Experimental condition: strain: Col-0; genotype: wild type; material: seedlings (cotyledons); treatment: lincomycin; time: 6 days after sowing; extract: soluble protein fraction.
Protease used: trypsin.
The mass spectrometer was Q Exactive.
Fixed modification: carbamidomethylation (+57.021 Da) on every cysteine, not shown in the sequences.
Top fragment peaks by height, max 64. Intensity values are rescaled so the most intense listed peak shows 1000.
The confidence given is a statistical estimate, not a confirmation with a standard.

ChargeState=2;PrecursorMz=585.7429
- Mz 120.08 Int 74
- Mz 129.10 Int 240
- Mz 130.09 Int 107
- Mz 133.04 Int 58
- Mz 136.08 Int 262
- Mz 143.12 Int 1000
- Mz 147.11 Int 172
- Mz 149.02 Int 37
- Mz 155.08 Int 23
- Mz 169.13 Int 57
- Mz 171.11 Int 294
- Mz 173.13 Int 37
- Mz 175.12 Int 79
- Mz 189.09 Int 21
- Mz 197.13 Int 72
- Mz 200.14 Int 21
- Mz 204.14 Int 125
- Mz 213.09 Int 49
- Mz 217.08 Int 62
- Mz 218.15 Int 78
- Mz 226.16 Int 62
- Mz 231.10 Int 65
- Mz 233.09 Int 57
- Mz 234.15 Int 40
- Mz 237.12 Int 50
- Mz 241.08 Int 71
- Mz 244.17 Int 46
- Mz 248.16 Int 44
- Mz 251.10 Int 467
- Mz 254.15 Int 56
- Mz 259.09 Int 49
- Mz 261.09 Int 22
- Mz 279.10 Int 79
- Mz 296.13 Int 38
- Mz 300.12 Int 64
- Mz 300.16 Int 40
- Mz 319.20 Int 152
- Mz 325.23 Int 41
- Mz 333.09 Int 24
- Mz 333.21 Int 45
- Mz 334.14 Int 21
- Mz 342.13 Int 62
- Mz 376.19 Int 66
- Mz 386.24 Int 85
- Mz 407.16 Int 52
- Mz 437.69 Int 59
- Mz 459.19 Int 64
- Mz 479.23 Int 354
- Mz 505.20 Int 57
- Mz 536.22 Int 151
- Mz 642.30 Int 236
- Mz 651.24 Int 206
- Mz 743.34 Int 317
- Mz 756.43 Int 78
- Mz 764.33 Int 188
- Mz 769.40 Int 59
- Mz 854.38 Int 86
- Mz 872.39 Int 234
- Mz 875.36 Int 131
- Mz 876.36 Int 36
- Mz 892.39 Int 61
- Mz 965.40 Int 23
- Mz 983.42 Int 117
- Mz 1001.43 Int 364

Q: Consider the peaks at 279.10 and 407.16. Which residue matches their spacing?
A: The observed gap, 128.06, agrees with the residue mass of glutamine (Q), 128.06.

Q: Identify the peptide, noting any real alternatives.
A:
1) DYQIDCGDGK [almost certain, 99%]

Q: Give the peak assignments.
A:
129.10 y1-H2O
130.09 y1-NH3
133.04 immonium C(cam)
136.08 immonium Y
147.11 y1
204.14 y2
251.10 a2
261.09 b2-H2O
279.10 b2
333.09 int(DCG)
376.19 y4
407.16 b3
437.69 y8-H2O++
536.22 y5
651.24 y6
764.33 y7
875.36 y8-NH3
892.39 y8

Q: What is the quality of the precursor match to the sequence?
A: +4.6 ppm, based on a calculated m/z of 585.7402.

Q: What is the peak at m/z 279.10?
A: m/z 279.10 is labelled b2, which refers to the first 2 residues (DY), charge 1+.

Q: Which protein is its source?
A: Putative serine protease-like protein (Q8RWB6), residues 187 to 196; number of other genes with the same peptide: 2.

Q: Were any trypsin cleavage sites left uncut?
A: None.